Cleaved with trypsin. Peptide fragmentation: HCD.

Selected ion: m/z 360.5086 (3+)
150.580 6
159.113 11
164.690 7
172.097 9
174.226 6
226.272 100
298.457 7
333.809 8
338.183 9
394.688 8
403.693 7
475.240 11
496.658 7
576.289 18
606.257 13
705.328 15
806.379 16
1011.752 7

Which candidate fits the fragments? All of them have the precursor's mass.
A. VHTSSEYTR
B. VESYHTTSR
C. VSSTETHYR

C, peptide VSSTETHYR.

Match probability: 99%
Annotated peaks:
ion	m/z
a2+	159.11
y2+	338.18
y6-H2O++	394.69
y6++	403.69
y3+	475.24
y4+	576.29
y5+	705.33
y6+	806.38